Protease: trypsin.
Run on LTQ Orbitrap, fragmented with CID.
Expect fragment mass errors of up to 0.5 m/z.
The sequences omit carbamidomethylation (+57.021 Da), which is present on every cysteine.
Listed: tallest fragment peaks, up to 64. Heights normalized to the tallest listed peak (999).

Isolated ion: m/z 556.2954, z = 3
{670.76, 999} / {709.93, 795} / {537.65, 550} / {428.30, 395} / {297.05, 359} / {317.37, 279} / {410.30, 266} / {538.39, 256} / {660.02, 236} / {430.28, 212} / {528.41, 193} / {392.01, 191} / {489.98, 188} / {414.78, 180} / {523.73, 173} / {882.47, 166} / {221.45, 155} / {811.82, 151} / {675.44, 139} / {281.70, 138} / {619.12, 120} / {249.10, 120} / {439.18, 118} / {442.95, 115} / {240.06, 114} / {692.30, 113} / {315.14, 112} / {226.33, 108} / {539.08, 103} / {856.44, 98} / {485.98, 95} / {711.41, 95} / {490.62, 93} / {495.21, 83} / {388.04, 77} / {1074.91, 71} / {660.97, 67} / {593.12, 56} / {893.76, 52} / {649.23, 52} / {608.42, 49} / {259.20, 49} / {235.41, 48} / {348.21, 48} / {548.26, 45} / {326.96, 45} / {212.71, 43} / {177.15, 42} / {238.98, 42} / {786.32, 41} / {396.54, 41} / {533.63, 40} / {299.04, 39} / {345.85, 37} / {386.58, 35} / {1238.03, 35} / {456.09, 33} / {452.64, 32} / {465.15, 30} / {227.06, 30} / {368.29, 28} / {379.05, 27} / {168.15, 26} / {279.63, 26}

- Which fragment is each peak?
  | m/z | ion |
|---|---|
| 317.37 | y3+ +AAR |
| 430.28 | y4+ +L |
| 297.05 | y5++ +Y |
| 882.47 | y8+ +AFA |
| 709.93 | y13++ |
| 249.10 | b2+ +TF |
| 348.21 | b3+ +V |
| 856.44 | b8+ |
| 537.65 | b10++ +FA |
| 619.12 | b11++ +Y |
| 711.41 | b13++ +LA |

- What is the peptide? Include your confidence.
  TFVTQHAAFAYLAAR (confidence 99%)

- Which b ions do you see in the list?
  b2, b3, b8, b10, b11 and b13.

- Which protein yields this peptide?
  Zinc transport system substrate-binding protein (C8U37_1051, A0A2T5IMP8), residues 213 to 227.

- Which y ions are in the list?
  y3, y4, y5, y8 and y13.

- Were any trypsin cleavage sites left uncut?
  No missed cleavages.